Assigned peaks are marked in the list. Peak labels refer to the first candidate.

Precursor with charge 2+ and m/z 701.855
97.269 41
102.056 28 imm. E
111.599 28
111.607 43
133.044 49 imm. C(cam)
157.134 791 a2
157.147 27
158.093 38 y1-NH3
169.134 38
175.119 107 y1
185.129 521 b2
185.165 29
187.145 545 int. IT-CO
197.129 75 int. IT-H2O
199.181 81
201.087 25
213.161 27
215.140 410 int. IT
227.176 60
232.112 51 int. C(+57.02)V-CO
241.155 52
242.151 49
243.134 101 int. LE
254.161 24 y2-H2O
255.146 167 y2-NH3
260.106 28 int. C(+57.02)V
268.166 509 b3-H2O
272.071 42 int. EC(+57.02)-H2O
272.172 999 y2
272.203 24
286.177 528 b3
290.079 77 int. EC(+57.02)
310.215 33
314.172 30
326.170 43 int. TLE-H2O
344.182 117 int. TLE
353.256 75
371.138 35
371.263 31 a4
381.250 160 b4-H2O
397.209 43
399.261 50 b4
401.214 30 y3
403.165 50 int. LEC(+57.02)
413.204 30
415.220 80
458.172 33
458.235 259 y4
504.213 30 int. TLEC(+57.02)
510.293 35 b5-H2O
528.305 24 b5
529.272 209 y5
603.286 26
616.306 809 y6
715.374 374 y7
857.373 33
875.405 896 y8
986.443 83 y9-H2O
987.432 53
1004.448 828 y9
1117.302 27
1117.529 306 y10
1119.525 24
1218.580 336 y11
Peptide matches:
- AITLEC(+57.02)VSAGEPR - near certain
Mods: carbamidomethylation on C6
Calculated mass: 1401.6922 Da
Precursor neutral mass: 1401.695 Da

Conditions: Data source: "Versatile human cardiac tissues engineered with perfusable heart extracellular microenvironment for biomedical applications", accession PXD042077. Sample origin: Sus scrofa domesticus. Sample conditions: material: decellularized heart extracellular matrix hydrogel. Digestion protease: trypsin. MS2 spectra: HCD, acquired on Q Exactive HF.